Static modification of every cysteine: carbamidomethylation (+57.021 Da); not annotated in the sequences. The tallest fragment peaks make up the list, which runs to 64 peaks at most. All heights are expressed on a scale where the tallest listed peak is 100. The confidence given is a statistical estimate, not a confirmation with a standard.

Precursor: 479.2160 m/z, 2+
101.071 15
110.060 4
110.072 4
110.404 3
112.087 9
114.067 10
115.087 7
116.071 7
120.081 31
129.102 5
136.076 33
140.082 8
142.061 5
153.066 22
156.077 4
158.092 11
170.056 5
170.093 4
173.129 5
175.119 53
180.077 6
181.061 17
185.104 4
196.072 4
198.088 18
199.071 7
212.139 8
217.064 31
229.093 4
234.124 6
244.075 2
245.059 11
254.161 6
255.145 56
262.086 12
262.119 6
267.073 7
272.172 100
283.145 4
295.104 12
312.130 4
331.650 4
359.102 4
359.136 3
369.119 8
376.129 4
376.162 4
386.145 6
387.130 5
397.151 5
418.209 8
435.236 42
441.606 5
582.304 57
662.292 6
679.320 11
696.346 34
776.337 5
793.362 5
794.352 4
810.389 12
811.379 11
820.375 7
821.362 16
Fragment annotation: {"y1 +R": 175.119, "y2 +P": 272.172, "y3 +Y": 435.236, "y4 +F": 582.304, "y5 +N": 696.346, "y6 +N": 810.389, "b2 +M(+15.99)N": 262.086, "b3 +N": 376.129, "y1-NH3": 158.092, "y2-H2O": 254.161, "y2-NH3": 255.145, "y3-NH3": 418.209, "y4-NH3^2": 283.145, "y5-NH3": 679.320, "y6-NH3": 793.362, "b2-CH4SO": 198.088, "b2-H2O": 244.075, "b2-NH3": 245.059, "b3-CH4SO": 312.130, "b3-NH3": 359.102, "internal NN": 229.093, "internal NF-CO": 234.124, "internal NF": 262.119, "internal NNF": 376.162, "Imm-R-NH3": 112.087, "Imm-F": 120.081, "Imm-Y": 136.076}
Possible identities:
1. M(+15.99)NNFYPR [confident, 99%]
Modified residues: oxidation on M1
Chemical formula: C42H60N12O12S
Calculated monoisotopic mass: 956.4174 Da
Intensity explained: 65%
Termini: one end was not made by the enzyme

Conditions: Sample origin: Rattus norvegicus. Sample details: method: nanoLC-MS/MS, data-dependent acquisition, label-free. Proteins were cut into peptides with trypsin.